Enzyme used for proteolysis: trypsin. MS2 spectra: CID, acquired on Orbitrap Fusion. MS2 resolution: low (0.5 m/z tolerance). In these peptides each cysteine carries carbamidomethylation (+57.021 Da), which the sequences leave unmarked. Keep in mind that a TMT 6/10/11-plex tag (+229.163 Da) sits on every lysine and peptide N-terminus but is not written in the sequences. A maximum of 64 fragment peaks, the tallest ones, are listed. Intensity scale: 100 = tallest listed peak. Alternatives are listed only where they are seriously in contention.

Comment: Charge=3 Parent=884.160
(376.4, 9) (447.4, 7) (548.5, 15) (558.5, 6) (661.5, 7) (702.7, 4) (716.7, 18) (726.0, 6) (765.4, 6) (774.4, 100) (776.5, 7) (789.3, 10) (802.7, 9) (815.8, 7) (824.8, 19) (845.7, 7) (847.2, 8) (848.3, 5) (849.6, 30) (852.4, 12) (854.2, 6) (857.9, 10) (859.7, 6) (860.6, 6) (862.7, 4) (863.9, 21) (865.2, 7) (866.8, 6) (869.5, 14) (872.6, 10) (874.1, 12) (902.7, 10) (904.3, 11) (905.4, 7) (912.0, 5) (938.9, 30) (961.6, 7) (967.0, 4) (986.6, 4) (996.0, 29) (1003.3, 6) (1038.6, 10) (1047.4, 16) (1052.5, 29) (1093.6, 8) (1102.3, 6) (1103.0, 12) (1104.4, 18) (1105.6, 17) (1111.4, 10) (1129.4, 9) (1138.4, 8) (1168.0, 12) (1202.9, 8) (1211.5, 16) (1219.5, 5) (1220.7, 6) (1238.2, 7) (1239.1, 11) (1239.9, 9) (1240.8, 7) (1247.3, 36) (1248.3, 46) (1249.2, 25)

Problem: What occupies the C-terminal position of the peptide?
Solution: Residue: lysine (K).

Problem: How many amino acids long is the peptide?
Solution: A total of 17 residues.

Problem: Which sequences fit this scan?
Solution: SLQCENLKDTVENLTAK (0.99)

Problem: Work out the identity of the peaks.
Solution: y6 at 904.3; y7 at 1003.3; y8 at 1104.4; y9 at 1219.5; y10++ at 789.3; y11++ at 845.7; y12++ at 902.7; y13++ at 967.0; y14++ at 1047.4; y15++ at 1111.4; y16++ at 1168.0; b5 at 847.2; b8++ at 716.7; b10++ at 824.8; b11++ at 874.1; b12++ at 938.9; b13++ at 996.0; b14++ at 1052.5; b5 iso1 at 848.3; y6 iso1 at 905.4

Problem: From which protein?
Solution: Sperm-associated antigen 5 (SPAG5, Q96R06), residues 835 to 851.

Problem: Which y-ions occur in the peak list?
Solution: y6, y7, y8, y9, y10, y11, y12, y13, y14, y15 and y16.

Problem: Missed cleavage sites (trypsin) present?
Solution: 1 left uncut: after K8.